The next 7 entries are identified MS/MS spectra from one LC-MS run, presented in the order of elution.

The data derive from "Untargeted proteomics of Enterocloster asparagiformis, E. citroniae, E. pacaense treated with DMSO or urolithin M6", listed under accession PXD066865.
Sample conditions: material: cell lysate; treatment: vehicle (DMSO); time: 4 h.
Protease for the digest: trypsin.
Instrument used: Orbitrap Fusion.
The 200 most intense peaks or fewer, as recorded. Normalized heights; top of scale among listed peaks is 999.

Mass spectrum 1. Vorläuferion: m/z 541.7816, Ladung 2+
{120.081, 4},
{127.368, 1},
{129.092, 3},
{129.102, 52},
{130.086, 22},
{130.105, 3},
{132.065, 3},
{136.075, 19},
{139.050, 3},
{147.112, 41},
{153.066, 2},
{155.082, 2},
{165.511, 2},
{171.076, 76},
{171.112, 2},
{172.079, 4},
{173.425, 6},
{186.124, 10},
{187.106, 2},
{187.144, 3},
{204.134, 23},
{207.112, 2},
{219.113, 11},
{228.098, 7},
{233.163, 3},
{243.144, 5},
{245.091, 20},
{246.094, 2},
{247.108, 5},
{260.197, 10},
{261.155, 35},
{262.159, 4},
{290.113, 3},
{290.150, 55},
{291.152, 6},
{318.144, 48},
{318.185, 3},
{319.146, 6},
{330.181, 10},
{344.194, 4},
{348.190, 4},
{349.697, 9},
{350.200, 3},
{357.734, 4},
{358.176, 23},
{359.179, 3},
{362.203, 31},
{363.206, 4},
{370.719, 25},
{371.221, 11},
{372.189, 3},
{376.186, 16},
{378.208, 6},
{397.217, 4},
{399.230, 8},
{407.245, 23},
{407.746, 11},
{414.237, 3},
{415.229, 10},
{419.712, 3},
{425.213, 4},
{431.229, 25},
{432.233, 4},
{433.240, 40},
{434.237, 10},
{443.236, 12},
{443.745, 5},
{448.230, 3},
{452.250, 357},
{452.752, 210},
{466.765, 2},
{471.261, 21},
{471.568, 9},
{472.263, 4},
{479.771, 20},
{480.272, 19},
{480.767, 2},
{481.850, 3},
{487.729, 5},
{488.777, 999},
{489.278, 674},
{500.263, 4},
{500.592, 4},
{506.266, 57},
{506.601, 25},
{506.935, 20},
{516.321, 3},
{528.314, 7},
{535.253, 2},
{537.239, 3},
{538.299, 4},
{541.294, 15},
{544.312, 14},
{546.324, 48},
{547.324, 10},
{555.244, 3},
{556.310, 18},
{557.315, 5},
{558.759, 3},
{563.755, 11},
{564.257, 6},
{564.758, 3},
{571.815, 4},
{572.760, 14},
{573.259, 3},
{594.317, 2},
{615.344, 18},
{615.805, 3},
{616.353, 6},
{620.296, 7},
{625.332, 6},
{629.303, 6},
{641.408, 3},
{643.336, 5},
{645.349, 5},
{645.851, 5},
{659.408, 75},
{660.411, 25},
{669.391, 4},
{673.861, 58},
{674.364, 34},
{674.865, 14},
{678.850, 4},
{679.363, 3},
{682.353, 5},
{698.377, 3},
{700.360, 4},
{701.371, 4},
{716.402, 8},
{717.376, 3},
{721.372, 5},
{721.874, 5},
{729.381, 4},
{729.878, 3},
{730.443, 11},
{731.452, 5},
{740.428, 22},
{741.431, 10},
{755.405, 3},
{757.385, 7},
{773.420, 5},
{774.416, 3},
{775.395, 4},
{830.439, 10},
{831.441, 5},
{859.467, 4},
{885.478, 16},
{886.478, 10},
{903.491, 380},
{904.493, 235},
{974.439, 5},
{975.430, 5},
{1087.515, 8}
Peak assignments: 129.102 y1-H2O, 130.086 y1-NH3, 130.105 y1-H2O isotope, 136.075 imm Y, 147.112 y1, 186.124 y2-H2O, 187.106 y2-NH3, 204.134 y2, 243.144 y3-H2O, 261.155 y3, 262.159 y3 isotope, 344.194 y4-H2O, 362.203 y4, 363.206 y4 isotope, 415.229 y5-H2O, 433.240 y5, 528.314 y6-H2O, 537.239 b4, 546.324 y6, 547.324 y6 isotope, 659.408 y7, 660.411 y7 isotope, 730.443 y8, 731.452 y8 isotope
First choice: [Acetyl]-M[Oxidation]YAIIATGGK, probability 0.90
Theoretical neutral mass: 1081.5478 Da | Residues whose order the peaks leave open: M1-Y2

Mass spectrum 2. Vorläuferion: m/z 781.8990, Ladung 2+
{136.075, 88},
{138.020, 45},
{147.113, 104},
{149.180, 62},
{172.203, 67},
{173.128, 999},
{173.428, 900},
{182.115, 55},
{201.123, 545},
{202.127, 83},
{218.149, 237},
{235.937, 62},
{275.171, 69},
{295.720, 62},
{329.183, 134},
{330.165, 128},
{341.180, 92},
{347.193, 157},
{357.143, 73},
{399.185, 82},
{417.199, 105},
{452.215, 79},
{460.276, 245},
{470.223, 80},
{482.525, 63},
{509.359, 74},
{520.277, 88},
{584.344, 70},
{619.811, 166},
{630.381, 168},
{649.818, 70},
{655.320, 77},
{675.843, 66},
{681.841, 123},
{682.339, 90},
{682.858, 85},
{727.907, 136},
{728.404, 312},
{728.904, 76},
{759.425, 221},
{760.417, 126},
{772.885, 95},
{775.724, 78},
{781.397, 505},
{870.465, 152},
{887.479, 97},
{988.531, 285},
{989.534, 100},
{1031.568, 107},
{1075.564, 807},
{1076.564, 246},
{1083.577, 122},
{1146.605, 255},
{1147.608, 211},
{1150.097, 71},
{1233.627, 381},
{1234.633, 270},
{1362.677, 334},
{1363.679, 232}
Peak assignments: 147.113 y1, 173.128 a2, 201.123 b2, 202.127 b2 isotope, 218.149 y2, 329.183 y3-H2O, 330.165 b3, 347.193 y3, 399.185 b4-H2O, 417.199 b4, 460.276 y4, 470.223 b5-H2O, 630.381 y6, 681.841 y13++, 682.339 y13++ isotope, 759.425 y7, 870.465 y8-NH3, 887.479 y8, 988.531 y9, 989.534 y9 isotope, 1075.564 y10, 1076.564 y10 isotope, 1146.605 y11, 1147.608 y11 isotope, 1233.627 y12, 1234.633 y12 isotope, 1362.677 y13, 1363.679 y13 isotope
First choice: TVESASTQEGILEAK, probability 0.99
Theoretical neutral mass: 1561.7835 Da | Residues whose order the peaks leave open: T1-V2, G10-I11

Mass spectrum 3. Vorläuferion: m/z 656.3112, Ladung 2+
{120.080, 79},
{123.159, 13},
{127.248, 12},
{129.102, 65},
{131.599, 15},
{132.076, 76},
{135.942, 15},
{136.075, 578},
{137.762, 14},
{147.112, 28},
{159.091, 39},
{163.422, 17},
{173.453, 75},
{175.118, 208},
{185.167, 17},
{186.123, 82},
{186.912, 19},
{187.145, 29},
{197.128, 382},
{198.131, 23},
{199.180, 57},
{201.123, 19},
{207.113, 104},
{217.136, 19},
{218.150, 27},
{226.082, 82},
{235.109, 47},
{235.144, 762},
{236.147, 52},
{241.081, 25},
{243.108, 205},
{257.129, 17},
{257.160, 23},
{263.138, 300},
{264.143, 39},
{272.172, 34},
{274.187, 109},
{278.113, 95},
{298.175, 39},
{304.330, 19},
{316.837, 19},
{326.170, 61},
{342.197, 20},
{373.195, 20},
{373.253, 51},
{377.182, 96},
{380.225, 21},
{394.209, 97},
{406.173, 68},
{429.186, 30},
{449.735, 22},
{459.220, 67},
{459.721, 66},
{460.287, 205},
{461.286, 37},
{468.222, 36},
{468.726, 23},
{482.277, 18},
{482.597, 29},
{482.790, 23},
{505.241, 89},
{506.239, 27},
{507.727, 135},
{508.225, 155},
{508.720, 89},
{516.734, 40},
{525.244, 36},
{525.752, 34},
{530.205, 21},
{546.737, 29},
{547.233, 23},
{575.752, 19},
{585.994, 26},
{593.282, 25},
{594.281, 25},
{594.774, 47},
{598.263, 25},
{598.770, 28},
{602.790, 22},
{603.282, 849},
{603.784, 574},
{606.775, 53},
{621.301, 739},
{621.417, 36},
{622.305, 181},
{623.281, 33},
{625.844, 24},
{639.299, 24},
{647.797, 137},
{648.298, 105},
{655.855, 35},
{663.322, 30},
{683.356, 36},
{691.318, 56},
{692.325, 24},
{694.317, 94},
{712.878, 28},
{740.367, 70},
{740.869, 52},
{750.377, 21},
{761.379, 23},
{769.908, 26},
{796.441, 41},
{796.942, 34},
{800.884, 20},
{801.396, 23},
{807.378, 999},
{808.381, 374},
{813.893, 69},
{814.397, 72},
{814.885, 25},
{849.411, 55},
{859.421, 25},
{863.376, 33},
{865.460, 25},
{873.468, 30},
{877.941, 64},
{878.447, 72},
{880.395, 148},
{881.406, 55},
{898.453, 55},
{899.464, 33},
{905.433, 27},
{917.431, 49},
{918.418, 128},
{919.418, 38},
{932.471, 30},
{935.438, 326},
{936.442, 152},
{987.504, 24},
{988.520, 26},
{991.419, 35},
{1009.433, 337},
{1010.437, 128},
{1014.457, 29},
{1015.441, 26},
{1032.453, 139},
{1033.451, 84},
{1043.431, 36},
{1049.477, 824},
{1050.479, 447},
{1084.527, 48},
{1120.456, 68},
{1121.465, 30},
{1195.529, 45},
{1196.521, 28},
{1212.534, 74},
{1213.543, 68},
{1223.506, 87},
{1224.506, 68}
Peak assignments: 136.075 imm Y, 159.091 imm W, 175.118 y1, 235.144 a2, 236.147 a2 isotope, 243.108 int NQ, 257.160 y2-NH3, 263.138 b2, 264.143 b2 isotope, 274.187 y2, 278.113 int YN, 373.253 y3, 377.182 b3, 406.173 int YNQ, 429.186 int NQW, 459.220 y7-H2O++, 459.721 y7-H2O++ isotope, 460.287 y4, 461.286 y4 isotope, 468.222 y7++, 468.726 y7++ isotope, 505.241 b4, 516.734 y8-NH3++, 525.244 y8++, 598.263 y9-NH3++, 598.770 y9-NH3++ isotope, 606.775 y9++, 621.301 y5, 622.305 y5 isotope, 647.797 p-NH3++, 648.298 p-NH3++ isotope, 663.322 a5, 691.318 b5, 692.325 b5 isotope, 807.378 y6, 808.381 y6 isotope, 917.431 y7-H2O, 918.418 y7-NH3, 919.418 y7-NH3 isotope, 935.438 y7, 936.442 y7 isotope, 1032.453 y8-NH3, 1033.451 y8-NH3 isotope, 1049.477 y8, 1050.479 y8 isotope, 1212.534 y9, 1213.543 y9 isotope
First choice: VYNQWC[+58.0055]SVVR, probability 0.90

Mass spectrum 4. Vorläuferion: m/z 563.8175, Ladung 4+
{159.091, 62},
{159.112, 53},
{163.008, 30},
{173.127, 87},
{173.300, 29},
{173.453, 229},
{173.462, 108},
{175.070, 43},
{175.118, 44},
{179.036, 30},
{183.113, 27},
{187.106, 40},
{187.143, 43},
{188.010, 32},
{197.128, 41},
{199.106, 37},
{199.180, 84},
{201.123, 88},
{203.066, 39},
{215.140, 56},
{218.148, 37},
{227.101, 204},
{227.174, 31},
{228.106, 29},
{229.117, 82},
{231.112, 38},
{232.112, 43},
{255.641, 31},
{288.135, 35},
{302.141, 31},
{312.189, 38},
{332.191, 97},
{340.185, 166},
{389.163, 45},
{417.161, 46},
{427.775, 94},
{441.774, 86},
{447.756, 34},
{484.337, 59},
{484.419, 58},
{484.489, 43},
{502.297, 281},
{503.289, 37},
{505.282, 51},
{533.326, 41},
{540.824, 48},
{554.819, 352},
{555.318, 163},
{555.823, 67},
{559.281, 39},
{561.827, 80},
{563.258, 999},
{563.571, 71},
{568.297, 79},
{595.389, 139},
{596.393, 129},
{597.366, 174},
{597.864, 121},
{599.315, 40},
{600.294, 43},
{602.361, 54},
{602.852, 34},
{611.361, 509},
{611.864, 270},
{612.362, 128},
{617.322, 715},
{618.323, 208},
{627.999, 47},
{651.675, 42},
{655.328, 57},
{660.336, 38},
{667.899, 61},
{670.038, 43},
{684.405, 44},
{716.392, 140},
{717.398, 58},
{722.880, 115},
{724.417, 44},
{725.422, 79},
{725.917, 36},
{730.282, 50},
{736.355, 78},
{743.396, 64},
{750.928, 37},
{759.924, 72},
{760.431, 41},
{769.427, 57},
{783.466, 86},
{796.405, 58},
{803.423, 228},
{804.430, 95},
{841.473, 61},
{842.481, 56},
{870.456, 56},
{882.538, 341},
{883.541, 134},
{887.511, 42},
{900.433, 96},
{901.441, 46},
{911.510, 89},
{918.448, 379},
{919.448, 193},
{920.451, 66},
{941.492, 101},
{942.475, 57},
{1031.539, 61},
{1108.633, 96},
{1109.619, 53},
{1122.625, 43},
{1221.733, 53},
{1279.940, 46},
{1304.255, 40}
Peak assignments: 159.112 int SV-CO, 175.070 int DS-CO, 183.113 b2-NH3, 187.106 int SV, 197.128 int VP, 199.106 int PE-CO, 199.180 int II-CO, 201.123 y2-NH3, 203.066 int DS, 218.148 y2, 227.101 int PE, 227.174 int II, 228.106 int PE isotope, 229.117 int ID, 332.191 y3, 340.185 int PEI, 417.161 int DSVD, 441.774 b8++, 502.297 y5, 554.819 b10++, 555.318 b10++ isotope, 555.823 b10++ 2nd isotope, 568.297 int PEIID, 599.315 y6-H2O, 600.294 y6-NH3, 602.361 b11-H2O++, 602.852 b11-NH3++, 611.361 b11++, 611.864 b11++ isotope, 612.362 b11++ 2nd isotope, 617.322 y6, 618.323 y6 isotope, 655.328 int PEIIDS, 667.899 b12++, 684.405 b6, 716.392 y7, 717.398 y7 isotope, 725.422 b13++, 759.924 b14-H2O++, 760.431 b14-H2O++ isotope, 783.466 b7, 803.423 y8, 804.430 y8 isotope, 882.538 b8, 883.541 b8 isotope, 900.433 y9-H2O, 901.441 y9-H2O isotope, 918.448 y9, 919.448 y9 isotope, 920.451 y9 2nd isotope, 1031.539 y10, 1108.633 b10, 1221.733 b11
First choice: AKKIDQVVPEIIDSVDGLNAK, probability 0.99
Theoretical neutral mass: 2251.2424 Da | Residues whose order the peaks leave open: A1-Q6, P9-E10, G17-L18, A20-K21

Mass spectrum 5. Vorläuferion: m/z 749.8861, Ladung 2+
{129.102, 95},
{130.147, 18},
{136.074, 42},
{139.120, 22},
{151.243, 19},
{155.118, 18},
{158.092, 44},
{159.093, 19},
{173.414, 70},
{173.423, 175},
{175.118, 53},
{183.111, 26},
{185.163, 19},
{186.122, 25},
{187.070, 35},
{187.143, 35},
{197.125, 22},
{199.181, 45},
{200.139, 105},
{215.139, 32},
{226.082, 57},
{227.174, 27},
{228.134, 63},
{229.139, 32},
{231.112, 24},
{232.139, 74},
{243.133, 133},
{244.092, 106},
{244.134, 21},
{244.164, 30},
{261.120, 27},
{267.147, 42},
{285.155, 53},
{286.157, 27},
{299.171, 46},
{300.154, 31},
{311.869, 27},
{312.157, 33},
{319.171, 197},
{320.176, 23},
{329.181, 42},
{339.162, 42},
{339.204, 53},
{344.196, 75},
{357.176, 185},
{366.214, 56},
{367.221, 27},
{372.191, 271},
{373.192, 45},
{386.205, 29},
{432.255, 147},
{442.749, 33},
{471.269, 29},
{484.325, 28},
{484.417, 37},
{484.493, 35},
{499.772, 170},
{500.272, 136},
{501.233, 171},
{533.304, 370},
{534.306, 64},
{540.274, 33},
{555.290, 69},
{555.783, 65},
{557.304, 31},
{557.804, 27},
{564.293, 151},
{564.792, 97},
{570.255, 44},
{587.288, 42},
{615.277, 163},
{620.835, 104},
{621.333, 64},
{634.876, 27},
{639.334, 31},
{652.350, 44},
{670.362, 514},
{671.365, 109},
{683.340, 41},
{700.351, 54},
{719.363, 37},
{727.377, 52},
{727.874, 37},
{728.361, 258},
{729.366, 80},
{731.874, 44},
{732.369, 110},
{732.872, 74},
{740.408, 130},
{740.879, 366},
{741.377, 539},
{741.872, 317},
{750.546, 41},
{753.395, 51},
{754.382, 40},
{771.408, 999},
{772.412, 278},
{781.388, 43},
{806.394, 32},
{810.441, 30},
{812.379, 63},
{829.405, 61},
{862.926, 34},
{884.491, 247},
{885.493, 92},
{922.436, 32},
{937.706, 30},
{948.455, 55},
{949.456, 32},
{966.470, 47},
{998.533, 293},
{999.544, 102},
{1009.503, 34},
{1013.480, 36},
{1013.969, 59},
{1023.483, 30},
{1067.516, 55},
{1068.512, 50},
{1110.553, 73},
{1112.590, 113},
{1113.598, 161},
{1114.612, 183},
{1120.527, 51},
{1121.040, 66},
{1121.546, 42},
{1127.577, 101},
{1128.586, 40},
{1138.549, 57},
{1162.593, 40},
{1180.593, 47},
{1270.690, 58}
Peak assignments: 158.092 y1-NH3, 175.118 y1, 187.143 int IT-CO, 200.139 int NI-CO, 215.139 int IT, 226.082 int EN-H2O, 228.134 int NI, 231.112 a2, 232.139 y2, 243.133 int LE, 244.092 int EN, 244.134 int LE isotope, 319.171 y3, 320.176 y3 isotope, 329.181 int NIT, 344.196 a3, 357.176 int LEN, 372.191 b3, 373.192 b3 isotope, 386.205 y7++, 432.255 y4, 442.749 y8++, 499.772 y9++, 500.272 y9++ isotope, 501.233 b4, 533.304 y5, 534.306 y5 isotope, 555.290 y10-H2O++, 555.783 y10-NH3++, 564.293 y10++, 564.792 y10++ isotope, 615.277 b5, 620.835 y11++, 621.333 y11++ isotope, 652.350 y6-H2O, 670.362 y6, 671.365 y6 isotope, 728.361 b6, 729.366 b6 isotope, 740.879 p-H2O++, 741.377 p-NH3++, 741.872 p-NH3++ isotope, 753.395 y7-H2O, 754.382 y7-NH3, 771.408 y7, 772.412 y7 isotope, 812.379 b7-NH3, 829.405 b7, 884.491 y8, 885.493 y8 isotope, 948.455 b8-H2O, 949.456 b8-H2O isotope, 966.470 b8, 998.533 y9, 999.544 y9 isotope, 1067.516 b9, 1068.512 b9 isotope, 1110.553 y10-NH3, 1127.577 y10, 1128.586 y10 isotope, 1162.593 b10-H2O, 1180.593 b10
First choice: [Gln->pyro-Glu]-QFLENITHTLSGR, probability 0.99
Theoretical neutral mass: 1497.7576 Da | Residues whose order the peaks leave open: Q1-F2

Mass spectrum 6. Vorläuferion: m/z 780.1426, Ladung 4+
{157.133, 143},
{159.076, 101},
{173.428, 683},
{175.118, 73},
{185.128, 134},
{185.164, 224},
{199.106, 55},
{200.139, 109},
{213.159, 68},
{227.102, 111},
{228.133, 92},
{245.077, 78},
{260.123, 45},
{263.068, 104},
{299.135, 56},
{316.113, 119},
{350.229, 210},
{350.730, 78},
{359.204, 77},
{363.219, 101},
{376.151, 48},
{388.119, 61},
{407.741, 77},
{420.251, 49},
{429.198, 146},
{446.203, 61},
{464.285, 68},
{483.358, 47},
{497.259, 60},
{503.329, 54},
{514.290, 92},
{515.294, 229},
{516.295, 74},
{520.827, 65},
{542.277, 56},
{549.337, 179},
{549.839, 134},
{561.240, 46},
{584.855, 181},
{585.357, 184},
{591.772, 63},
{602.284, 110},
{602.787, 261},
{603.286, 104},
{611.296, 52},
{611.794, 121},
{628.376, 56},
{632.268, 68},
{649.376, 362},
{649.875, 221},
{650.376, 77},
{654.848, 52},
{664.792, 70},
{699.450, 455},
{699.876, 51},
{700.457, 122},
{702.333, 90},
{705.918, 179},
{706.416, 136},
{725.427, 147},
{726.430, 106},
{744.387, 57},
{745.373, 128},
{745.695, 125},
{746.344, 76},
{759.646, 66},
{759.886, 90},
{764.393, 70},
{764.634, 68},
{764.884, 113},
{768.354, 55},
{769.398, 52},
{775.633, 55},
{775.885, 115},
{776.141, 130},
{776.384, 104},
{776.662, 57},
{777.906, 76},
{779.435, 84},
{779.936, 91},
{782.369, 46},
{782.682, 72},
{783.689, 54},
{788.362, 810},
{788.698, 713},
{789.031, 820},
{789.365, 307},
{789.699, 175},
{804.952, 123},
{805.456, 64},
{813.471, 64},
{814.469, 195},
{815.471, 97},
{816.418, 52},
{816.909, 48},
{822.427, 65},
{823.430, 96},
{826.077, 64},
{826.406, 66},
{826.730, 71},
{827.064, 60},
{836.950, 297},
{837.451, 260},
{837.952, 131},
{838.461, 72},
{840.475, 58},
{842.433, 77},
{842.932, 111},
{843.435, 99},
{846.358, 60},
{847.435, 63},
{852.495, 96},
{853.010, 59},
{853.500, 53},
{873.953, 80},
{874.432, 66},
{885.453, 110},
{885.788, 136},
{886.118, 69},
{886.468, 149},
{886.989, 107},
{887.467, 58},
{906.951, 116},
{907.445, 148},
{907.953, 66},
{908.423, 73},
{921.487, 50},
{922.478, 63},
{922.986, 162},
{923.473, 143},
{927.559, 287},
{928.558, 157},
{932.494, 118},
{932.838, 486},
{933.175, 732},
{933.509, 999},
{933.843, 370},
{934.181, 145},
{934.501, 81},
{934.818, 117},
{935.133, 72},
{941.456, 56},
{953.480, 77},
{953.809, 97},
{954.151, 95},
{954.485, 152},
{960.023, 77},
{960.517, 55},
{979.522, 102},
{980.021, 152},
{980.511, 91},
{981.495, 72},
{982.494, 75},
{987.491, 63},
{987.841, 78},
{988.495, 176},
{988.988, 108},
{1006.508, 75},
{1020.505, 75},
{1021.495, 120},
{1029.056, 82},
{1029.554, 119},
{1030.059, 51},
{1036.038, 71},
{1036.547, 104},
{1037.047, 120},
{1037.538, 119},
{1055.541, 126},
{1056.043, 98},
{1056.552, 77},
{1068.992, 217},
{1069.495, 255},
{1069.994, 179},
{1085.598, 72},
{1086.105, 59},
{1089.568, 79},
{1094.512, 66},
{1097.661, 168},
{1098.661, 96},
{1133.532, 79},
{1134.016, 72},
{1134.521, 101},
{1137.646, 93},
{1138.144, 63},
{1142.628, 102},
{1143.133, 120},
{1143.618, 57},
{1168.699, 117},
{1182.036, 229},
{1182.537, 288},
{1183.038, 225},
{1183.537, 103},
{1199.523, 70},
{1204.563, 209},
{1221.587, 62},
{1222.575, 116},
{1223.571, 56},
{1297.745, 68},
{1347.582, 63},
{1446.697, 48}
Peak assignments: 159.076 b2, 175.118 y1, 260.123 b3, 299.135 b4-H2O, 350.229 y6++, 350.730 y6++ isotope, 376.151 int DM[Oxidation]I, 407.741 y7++, 446.203 b5-H2O, 464.285 y8++, 503.329 y4, 520.827 y9++, 549.337 y10++, 549.839 y10++ isotope, 584.855 y11++, 585.357 y11++ isotope, 632.268 b7-H2O, 649.376 y12++, 649.875 y12++ isotope, 650.376 y12++ 2nd isotope, 664.792 b12-H2O++, 699.450 y6, 700.457 y6 isotope, 705.918 y13++, 706.416 y13++ isotope, 775.633 p-H2O++++, 775.885 p-NH3++++, 776.141 p-NH3++++ isotope, 776.384 p-NH3++++ 2nd isotope, 804.952 y15-CH4SO++, 805.456 y15-CH4SO++ isotope, 814.469 y7, 815.471 y7 isotope, 823.430 y21+++, 836.950 y15++, 837.451 y15++ isotope, 837.952 y15++ 2nd isotope, 838.461 y15++ 3rd isotope, 885.453 y23+++, 885.788 y23+++ isotope, 886.118 y23+++ 2nd isotope, 927.559 y8, 928.558 y8 isotope, 953.480 y25+++, 953.809 y25+++ isotope, 954.151 y25+++ 2nd isotope, 954.485 y25+++ 3rd isotope, 960.023 y17++, 960.517 y17++ isotope, 1097.661 y10, 1098.661 y10 isotope, 1168.699 y11, 1199.523 b11, 1297.745 y12
First choice: TGTGFDAYKEEFVDM[Oxidation]IEAGILDPVKVTR, probability 0.99
Theoretical neutral mass: 3116.5376 Da | Residues whose order the peaks leave open: T1-G2, G4-F5, D6-A7, Y8-E11, F12-V13, D14-M15, P23-V24, K25-T27

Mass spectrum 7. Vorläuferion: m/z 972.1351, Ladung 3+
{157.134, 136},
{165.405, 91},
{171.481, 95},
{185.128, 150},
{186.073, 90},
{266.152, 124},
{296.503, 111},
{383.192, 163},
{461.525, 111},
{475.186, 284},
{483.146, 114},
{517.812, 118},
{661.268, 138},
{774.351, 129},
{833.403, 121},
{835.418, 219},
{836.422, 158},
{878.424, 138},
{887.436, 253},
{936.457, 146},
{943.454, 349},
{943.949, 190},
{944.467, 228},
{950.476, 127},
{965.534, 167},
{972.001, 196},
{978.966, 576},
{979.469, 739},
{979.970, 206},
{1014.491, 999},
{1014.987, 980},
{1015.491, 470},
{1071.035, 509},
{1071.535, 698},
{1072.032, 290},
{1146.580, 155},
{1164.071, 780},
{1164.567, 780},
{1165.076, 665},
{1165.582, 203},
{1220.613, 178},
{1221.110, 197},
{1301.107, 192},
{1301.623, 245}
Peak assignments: 157.134 a2, 185.128 b2, 475.186 b4, 774.351 b6, 835.418 y14++, 887.436 b7, 943.454 y16++, 943.949 y16++ isotope, 965.534 y8, 978.966 y17++, 979.469 y17++ isotope, 979.970 y17++ 2nd isotope, 1014.491 y18++, 1014.987 y18++ isotope, 1015.491 y18++ 2nd isotope, 1071.035 y19++, 1071.535 y19++ isotope, 1072.032 y19++ 2nd isotope, 1164.071 y20++, 1164.567 y20++ isotope, 1165.076 y20++ 2nd isotope, 1165.582 y20++ 3rd isotope, 1220.613 y21++, 1221.110 y21++ isotope, 1301.107 y22++
First choice: IAEC[+58.0055]IWLAATDFENQADYIRGEVTK, probability 0.90